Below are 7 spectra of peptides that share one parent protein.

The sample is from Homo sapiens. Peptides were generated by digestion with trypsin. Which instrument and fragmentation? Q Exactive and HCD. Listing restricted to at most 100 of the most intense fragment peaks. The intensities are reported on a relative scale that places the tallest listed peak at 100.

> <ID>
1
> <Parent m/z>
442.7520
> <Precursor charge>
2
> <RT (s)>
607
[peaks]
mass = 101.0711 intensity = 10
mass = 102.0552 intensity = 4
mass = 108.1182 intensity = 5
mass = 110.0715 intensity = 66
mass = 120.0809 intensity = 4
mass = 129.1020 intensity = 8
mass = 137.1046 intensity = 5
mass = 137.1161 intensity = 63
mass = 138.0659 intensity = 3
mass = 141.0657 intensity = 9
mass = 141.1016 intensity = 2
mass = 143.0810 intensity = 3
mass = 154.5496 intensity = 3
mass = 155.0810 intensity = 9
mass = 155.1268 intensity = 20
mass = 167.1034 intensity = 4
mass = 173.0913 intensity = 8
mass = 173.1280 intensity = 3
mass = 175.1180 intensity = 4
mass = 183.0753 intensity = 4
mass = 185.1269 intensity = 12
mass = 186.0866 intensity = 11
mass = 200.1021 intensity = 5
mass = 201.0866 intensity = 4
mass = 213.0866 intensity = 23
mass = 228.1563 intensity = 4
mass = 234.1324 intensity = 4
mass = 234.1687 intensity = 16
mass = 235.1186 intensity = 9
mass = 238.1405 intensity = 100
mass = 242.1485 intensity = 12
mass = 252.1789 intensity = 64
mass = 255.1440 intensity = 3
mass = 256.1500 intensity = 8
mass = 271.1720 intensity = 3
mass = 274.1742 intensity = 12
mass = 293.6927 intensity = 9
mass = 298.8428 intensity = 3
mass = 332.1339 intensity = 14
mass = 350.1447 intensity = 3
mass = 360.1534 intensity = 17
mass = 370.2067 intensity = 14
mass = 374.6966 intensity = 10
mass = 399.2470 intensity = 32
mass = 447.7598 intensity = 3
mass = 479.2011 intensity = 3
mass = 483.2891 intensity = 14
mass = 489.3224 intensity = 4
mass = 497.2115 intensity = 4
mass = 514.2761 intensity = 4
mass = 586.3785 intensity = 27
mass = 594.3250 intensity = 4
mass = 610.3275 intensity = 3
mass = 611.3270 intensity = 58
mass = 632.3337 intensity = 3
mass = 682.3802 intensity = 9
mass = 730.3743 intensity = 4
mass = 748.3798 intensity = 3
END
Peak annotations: 155.13 -> y1; 252.18 -> y2; 399.25 -> y3; 514.28 -> y4; 611.33 -> y5; 748.38 -> y6; 374.70 -> y6(2+); 274.17 -> b2; 730.37 -> b6; 137.12 -> y1-H2O; 234.17 -> y2-H2O; 235.12 -> b4-NH3(2+); 350.14 -> int(HPD); 360.15 -> int(PDF); 497.21 -> int(HPDF); 110.07 -> imm(H); 120.08 -> imm(F)
Putative IDs:
1. K(+8)HPDFPK(+8)	99%

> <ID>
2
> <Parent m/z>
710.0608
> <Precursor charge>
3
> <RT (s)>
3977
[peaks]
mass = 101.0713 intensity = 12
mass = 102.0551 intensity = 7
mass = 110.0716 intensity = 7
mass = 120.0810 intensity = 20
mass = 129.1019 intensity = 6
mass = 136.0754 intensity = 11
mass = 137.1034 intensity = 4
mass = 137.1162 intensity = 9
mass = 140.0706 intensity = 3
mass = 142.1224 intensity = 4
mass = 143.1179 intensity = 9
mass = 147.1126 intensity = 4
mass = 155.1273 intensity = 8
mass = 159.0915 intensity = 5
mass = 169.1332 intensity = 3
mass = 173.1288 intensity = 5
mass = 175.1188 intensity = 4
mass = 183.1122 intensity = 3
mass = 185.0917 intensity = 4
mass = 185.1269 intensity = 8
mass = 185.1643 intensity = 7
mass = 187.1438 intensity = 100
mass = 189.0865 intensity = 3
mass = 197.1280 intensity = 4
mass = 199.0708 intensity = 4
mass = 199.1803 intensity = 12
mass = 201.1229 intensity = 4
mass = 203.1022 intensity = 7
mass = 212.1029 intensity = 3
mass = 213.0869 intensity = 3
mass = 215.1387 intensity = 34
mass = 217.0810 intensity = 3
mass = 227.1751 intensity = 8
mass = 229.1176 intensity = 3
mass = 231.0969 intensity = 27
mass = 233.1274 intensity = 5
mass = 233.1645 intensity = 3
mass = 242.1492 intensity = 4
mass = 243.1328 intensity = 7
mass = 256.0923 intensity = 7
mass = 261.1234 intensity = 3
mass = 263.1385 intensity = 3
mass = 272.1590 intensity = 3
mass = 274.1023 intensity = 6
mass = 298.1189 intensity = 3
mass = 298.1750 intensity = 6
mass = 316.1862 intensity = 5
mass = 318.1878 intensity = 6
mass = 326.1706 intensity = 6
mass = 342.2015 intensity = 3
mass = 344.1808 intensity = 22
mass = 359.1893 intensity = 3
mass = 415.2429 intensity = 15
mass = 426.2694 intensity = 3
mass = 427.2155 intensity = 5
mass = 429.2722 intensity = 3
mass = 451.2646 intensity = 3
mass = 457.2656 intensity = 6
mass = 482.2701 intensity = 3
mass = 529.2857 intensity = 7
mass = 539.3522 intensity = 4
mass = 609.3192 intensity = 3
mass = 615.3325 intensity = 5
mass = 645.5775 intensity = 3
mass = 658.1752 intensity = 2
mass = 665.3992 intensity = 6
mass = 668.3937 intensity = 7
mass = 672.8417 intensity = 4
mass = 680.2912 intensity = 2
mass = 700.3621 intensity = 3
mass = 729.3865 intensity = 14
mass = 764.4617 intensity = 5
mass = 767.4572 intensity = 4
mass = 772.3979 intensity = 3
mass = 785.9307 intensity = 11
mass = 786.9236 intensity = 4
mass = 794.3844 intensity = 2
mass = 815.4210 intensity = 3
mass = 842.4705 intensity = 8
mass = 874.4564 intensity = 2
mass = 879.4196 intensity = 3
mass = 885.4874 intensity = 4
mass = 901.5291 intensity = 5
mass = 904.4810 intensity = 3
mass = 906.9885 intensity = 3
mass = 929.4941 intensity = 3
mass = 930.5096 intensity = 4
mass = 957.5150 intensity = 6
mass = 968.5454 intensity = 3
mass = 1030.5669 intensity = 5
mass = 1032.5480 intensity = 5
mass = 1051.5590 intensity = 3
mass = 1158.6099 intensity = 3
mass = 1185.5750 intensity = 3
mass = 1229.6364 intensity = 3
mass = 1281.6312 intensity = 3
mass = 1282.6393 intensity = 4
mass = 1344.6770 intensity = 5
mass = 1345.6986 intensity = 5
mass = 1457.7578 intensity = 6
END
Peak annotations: 155.13 -> y1; 318.19 -> y2; 415.24 -> y3; 529.29 -> y4; 665.40 -> y5; 764.46 -> y6; 901.53 -> y7; 451.26 -> y7(2+); 1030.57 -> y8; 1158.61 -> y9; 1229.64 -> y10; 615.33 -> y10(2+); 1344.68 -> y11; 672.84 -> y11(2+); 1457.76 -> y12; 729.39 -> y12(2+); 785.93 -> y13(2+); 842.47 -> y14(2+); 906.99 -> y15(2+); 957.52 -> y16(2+); 215.14 -> b2; 316.19 -> b3; 137.12 -> y1-H2O; 197.13 -> b2-H2O; 298.18 -> b3-H2O; 427.22 -> b4-H2O; 187.14 -> a2; 199.18 -> int(LI-CO); 201.12 -> int(LD-CO); 203.10 -> int(TE-CO); 212.10 -> int(NP); 213.09 -> int(TE-H2O); 227.18 -> int(LI); 229.12 -> int(LD); 231.10 -> int(TE); 233.13 -> int(PY-CO); 243.13 -> int(EL); 261.12 -> int(PY); 326.17 -> int(LTE-H2O); 342.20 -> int(ILD); 344.18 -> int(LTE); 457.27 -> int(LTEL); 101.07 -> imm(Q); 102.06 -> imm(E); 110.07 -> imm(H); 136.08 -> imm(Y)
Putative IDs:
1. TLTELILDAQEHVK(+8)NPYK(+8)	99%

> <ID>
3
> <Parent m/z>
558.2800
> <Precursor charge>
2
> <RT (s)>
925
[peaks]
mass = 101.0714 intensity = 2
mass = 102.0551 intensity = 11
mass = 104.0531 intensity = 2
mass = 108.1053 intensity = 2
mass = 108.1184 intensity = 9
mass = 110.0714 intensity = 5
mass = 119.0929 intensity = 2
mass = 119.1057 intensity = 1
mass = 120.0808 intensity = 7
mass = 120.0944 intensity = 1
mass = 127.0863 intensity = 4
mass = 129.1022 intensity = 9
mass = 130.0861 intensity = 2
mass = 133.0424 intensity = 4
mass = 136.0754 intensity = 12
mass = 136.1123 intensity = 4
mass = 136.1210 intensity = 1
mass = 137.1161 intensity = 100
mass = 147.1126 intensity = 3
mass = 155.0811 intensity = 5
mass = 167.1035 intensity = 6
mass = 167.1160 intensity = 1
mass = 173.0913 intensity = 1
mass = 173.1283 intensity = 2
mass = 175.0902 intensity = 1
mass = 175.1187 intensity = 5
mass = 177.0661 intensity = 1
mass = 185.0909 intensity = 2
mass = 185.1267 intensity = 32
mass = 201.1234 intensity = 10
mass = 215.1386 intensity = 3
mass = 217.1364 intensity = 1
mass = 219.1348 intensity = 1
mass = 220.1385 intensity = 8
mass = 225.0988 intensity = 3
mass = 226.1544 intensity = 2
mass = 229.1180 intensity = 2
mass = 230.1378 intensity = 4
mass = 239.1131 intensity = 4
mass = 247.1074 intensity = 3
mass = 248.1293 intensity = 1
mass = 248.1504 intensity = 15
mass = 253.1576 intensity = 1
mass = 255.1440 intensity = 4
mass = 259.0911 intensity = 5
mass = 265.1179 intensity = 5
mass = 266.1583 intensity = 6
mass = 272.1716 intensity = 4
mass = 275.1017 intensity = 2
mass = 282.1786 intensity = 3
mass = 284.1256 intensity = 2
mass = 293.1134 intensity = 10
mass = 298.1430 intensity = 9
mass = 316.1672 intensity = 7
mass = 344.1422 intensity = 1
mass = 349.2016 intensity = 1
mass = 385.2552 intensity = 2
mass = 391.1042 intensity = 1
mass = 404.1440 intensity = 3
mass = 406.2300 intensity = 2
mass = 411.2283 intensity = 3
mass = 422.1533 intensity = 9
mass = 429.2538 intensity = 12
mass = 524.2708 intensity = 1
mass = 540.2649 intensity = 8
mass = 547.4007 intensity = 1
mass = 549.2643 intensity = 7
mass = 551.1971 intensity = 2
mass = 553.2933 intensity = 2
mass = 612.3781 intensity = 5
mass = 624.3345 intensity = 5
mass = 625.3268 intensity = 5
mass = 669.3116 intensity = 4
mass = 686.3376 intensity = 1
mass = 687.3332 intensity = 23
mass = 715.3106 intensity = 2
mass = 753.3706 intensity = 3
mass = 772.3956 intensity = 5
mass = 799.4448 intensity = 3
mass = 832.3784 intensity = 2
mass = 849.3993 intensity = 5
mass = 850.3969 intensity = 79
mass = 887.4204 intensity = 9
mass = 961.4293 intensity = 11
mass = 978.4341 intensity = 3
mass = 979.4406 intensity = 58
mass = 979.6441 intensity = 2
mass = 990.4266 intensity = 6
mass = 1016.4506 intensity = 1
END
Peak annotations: 185.13 -> y1; 316.17 -> y2; 429.25 -> y3; 687.33 -> y5; 850.40 -> y6; 979.44 -> y7; 266.16 -> b2; 167.12 -> y1-H2O; 961.43 -> y7-H2O; 248.15 -> b2-H2O; 259.09 -> int(EE); 265.12 -> int(EY-CO); 275.10 -> int(EY-H2O); 293.11 -> int(EY); 404.14 -> int(EYE-H2O); 422.15 -> int(EYE); 551.20 -> int(EYEE); 102.06 -> imm(E); 104.05 -> imm(M); 136.08 -> imm(Y)
Putative IDs:
1. K(+8)EYEEIMR(+10)	99%

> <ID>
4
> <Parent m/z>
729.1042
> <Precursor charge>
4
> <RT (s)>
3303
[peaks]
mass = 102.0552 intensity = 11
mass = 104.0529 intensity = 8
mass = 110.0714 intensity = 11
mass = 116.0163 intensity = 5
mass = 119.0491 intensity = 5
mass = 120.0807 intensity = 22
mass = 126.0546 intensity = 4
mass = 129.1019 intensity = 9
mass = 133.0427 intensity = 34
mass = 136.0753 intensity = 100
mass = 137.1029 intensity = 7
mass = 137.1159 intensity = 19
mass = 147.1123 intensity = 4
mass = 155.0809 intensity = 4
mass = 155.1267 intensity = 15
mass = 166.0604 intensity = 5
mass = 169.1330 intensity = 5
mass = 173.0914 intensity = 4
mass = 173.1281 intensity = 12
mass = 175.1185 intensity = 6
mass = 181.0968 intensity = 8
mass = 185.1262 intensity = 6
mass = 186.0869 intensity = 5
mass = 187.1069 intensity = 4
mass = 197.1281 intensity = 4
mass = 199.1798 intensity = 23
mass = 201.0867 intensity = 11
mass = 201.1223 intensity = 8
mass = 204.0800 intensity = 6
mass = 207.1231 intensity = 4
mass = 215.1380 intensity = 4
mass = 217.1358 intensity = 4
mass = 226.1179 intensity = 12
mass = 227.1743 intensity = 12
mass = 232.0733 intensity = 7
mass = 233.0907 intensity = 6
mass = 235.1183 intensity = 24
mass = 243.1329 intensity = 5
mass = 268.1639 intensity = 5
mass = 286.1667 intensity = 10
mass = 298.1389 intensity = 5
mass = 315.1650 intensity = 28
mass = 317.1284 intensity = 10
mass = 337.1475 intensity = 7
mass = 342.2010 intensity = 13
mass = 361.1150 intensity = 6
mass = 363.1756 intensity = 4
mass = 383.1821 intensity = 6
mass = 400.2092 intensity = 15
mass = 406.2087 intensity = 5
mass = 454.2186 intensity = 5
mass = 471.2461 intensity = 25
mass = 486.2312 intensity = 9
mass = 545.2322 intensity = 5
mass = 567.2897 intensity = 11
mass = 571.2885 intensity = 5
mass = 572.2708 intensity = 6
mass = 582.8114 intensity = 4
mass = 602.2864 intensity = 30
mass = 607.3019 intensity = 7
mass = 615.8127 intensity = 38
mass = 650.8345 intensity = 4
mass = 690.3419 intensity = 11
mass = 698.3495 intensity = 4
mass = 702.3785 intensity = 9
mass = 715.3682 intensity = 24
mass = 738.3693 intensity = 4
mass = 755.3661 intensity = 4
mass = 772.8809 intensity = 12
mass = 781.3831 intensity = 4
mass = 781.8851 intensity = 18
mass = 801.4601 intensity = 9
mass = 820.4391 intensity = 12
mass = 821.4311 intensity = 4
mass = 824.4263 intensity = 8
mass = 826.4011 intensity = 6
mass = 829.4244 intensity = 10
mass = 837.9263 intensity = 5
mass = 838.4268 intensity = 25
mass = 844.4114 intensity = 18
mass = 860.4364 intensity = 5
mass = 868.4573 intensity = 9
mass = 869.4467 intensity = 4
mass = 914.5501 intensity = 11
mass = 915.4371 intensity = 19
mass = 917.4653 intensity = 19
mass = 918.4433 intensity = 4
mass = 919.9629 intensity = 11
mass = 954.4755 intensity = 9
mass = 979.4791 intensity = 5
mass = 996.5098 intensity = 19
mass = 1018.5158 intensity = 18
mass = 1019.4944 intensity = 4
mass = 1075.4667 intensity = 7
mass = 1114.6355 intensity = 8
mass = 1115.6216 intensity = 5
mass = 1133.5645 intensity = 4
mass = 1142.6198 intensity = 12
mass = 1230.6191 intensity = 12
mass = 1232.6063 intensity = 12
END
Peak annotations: 155.13 -> y1; 286.17 -> y2; 400.21 -> y3; 471.25 -> y4; 602.29 -> y5; 715.37 -> y6; 844.41 -> y7; 1075.47 -> y9; 486.23 -> b4; 820.44 -> b7; 738.37 -> b13(2+); 781.89 -> b14(2+); 838.43 -> b15(2+); 919.96 -> b16(2+); 137.12 -> y1-H2O; 383.18 -> y3-NH3; 454.22 -> y4-NH3; 698.35 -> y6-NH3; 826.40 -> y7-H2O; 772.88 -> b14-H2O(2+); 829.42 -> b15-H2O(2+); 317.13 -> int(MAN); 361.12 -> int(C(cam)AE); 406.21 -> int(PPPN); 102.06 -> imm(E); 104.05 -> imm(M); 120.08 -> imm(F); 133.04 -> imm(C(cam)); 136.08 -> imm(Y)
Putative IDs:
1. FDGR(+10)PTK(+8)PPPNSYSLYC(cam)AELMANMK(+8)	99%

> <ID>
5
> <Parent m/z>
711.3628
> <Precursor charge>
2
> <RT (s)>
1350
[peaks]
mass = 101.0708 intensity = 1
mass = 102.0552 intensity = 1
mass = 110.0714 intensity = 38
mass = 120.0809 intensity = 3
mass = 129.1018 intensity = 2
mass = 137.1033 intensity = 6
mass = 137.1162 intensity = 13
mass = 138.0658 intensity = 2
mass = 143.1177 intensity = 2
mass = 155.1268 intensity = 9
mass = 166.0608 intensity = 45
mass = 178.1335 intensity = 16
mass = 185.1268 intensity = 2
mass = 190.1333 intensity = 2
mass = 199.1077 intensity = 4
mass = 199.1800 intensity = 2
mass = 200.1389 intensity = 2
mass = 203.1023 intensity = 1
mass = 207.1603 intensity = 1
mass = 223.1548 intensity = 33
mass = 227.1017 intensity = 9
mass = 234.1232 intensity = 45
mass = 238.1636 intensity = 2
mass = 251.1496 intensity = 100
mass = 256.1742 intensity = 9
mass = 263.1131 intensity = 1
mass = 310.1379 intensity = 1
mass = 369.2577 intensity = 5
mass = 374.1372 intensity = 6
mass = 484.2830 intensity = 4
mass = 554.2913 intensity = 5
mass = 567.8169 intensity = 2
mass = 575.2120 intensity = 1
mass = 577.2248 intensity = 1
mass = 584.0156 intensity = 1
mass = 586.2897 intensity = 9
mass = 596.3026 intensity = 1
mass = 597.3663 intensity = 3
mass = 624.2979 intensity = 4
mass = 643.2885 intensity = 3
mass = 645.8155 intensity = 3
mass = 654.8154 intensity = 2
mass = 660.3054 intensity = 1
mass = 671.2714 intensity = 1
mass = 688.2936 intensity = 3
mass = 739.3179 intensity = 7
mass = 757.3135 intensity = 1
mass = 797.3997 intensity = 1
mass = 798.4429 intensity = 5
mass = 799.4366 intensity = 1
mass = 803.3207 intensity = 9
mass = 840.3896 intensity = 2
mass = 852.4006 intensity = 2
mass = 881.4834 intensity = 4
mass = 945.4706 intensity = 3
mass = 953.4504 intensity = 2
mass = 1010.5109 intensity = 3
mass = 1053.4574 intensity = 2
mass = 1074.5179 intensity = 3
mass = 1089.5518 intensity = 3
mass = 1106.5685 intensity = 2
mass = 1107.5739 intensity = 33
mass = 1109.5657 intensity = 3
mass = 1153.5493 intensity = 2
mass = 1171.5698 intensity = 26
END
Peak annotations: 155.13 -> y1; 256.17 -> y2; 369.26 -> y3; 484.28 -> y4; 597.37 -> y5; 798.44 -> y7; 945.47 -> y8; 1074.52 -> y9; 1171.57 -> y10; 586.29 -> y10(2+); 654.82 -> y11(2+); 251.15 -> b2; 1053.46 -> b9; 137.12 -> y1-H2O; 238.16 -> y2-H2O; 881.48 -> y8-CH4SO; 1107.57 -> y10-CH4SO; 1153.55 -> y10-H2O; 554.29 -> y10-CH4SO(2+); 645.82 -> y11-H2O(2+); 223.15 -> a2; 199.11 -> int(PE-CO); 227.10 -> int(PE); 374.14 -> int(PEM(ox)); 575.21 -> int(PEM(ox)SN); 688.29 -> int(PEM(ox)SNL); 102.06 -> imm(E); 110.07 -> imm(H)
Putative IDs:
1. LHPEM(ox)SNLDLTK(+8)	99%

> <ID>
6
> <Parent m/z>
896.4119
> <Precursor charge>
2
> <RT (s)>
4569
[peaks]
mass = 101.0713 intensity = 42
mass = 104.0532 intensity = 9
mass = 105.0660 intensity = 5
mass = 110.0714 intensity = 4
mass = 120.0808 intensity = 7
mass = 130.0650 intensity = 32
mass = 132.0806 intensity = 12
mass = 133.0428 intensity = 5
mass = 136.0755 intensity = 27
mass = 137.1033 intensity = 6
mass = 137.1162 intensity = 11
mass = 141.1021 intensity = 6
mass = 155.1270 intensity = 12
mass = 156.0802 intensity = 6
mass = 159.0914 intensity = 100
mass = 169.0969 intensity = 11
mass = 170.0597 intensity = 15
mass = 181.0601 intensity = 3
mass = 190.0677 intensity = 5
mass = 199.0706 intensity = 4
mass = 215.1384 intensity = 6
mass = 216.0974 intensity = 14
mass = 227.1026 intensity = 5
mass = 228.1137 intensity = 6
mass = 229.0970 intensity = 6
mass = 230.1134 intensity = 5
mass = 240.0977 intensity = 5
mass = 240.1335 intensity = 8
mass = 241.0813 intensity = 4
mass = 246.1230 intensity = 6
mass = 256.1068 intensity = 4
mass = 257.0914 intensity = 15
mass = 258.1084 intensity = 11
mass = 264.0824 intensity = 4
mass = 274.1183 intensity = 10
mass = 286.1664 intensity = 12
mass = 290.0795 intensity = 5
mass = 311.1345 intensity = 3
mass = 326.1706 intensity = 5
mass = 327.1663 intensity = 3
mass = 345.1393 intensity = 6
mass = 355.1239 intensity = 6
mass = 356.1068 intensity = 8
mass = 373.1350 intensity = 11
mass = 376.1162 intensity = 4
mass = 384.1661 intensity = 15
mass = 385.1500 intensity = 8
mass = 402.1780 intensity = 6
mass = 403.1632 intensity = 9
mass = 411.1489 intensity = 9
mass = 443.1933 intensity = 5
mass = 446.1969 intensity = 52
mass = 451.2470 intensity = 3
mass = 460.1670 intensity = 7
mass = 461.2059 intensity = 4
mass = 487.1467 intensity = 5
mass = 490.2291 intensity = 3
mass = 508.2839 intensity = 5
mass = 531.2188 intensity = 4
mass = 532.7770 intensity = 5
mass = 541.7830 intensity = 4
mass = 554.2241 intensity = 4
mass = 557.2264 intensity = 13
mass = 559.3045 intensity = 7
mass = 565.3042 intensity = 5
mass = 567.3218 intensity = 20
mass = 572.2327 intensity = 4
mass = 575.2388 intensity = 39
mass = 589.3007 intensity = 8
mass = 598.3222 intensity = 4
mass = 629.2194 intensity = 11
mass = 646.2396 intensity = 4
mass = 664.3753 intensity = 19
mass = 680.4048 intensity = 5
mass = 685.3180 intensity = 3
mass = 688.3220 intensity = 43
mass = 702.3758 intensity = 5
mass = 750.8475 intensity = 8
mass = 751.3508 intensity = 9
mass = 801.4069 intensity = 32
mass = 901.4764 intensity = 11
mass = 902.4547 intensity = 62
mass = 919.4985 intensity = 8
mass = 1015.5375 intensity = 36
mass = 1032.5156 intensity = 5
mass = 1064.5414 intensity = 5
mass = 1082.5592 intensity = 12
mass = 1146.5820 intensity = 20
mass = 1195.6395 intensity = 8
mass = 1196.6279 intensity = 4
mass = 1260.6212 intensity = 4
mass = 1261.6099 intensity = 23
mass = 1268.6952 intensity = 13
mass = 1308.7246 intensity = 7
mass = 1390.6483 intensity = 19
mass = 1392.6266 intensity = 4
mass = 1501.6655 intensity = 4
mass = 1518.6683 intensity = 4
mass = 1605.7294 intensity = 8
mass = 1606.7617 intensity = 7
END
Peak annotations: 155.13 -> y1; 286.17 -> y2; 446.20 -> y3; 575.24 -> y4; 688.32 -> y5; 801.41 -> y6; 902.45 -> y7; 1015.54 -> y8; 1146.58 -> y9; 1261.61 -> y10; 1390.65 -> y11; 1605.73 -> y13; 274.12 -> b2; 402.18 -> b3; 531.22 -> b4; 646.24 -> b5; 137.12 -> y1-H2O; 557.23 -> y4-H2O; 1501.67 -> y12-NH3; 750.85 -> y12-H2O(2+); 751.35 -> y12-NH3(2+); 256.11 -> b2-H2O; 384.17 -> b3-H2O; 385.15 -> b3-NH3; 629.22 -> b5-NH3; 246.12 -> a2; 215.14 -> int(LT); 216.10 -> int(SQ); 230.11 -> int(QE-CO); 240.10 -> int(QE-H2O); 258.11 -> int(QE); 290.08 -> int(EC(cam)); 345.14 -> int(SQE); 355.12 -> int(QED-H2O); 373.14 -> int(QED); 376.12 -> int(EDM); 403.16 -> int(LEC(cam)); 460.17 -> int(SQED); 461.21 -> int(DMLT); 101.07 -> imm(Q); 104.05 -> imm(M); 133.04 -> imm(C(cam)); 159.09 -> imm(W)
Putative IDs:
1. WSQEDMLTLLEC(cam)MK(+8)	99%

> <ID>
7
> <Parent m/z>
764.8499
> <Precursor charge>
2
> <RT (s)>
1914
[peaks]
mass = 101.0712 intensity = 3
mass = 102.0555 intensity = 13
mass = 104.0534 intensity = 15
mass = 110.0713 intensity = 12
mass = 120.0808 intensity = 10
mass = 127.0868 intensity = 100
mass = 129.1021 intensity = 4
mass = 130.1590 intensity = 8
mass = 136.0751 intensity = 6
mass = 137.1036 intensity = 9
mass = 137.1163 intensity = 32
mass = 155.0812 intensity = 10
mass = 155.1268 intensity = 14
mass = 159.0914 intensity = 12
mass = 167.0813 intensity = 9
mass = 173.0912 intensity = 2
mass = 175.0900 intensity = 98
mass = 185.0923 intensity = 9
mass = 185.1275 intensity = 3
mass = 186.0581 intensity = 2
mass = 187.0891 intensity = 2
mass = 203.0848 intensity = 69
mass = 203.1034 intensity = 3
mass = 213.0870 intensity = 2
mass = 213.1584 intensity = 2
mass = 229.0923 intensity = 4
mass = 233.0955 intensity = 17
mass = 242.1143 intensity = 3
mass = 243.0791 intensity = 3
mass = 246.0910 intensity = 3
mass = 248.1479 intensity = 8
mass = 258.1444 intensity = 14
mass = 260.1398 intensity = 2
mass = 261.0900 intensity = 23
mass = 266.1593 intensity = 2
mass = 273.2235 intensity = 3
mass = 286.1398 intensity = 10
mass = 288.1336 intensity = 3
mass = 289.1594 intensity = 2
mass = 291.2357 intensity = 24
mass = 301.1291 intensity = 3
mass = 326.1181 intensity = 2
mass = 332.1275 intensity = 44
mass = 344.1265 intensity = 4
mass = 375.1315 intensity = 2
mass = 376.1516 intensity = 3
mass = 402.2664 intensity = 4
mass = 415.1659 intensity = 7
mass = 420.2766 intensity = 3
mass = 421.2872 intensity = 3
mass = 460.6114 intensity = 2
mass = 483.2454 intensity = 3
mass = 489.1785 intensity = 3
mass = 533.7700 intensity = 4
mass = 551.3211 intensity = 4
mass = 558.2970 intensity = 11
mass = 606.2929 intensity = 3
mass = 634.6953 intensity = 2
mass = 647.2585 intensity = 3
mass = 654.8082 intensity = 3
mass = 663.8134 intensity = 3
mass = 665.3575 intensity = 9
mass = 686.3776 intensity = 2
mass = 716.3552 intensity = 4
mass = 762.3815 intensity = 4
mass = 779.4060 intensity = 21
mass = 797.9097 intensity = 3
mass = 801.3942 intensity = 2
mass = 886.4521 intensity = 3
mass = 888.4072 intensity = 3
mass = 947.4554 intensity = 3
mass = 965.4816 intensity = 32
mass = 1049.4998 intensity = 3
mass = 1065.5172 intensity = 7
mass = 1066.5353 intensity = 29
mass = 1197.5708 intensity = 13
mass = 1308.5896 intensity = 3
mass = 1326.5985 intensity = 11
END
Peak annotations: 155.13 -> y1; 291.24 -> y2; 420.28 -> y3; 551.32 -> y4; 665.36 -> y5; 779.41 -> y6; 965.48 -> y7; 483.25 -> y7(2+); 1066.54 -> y8; 533.77 -> y8(2+); 1197.57 -> y9; 1326.60 -> y10; 663.81 -> y10(2+); 203.08 -> b2; 332.13 -> b3; 137.12 -> y1-H2O; 273.22 -> y2-H2O; 402.27 -> y3-H2O; 762.38 -> y6-NH3; 1049.50 -> y8-NH3; 1308.59 -> y10-H2O; 654.81 -> y10-H2O(2+); 175.09 -> a2; 229.09 -> int(NN); 233.10 -> int(MT); 243.08 -> int(ME-H2O); 246.09 -> int(NM); 248.15 -> int(EK(+8)-H2O); 260.14 -> int(TW-CO); 261.09 -> int(ME); 266.16 -> int(EK(+8)); 288.13 -> int(TW); 301.13 -> int(WN); 375.13 -> int(NME); 489.18 -> int(NNME); 102.06 -> imm(E); 104.05 -> imm(M); 159.09 -> imm(W)
Putative IDs:
1. AMEMTWNNMEK(+8)K(+8)	99%

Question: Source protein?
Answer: Nucleolar transcription factor 1 (UBTF, P17480).

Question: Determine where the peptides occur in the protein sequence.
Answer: WSQEDMLTLLECMK (22-35), TLTELILDAQEHVKNPYK (84-101), KHPDFPK (107-113), LHPEMSNLDLTK (133-144), KEYEEIMR (254-261), FDGRPTKPPPNSYSLYCAELMANMK (293-317), AMEMTWNNMEKK (514-525).

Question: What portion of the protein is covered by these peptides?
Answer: 13%, that is 96 of 764 residues.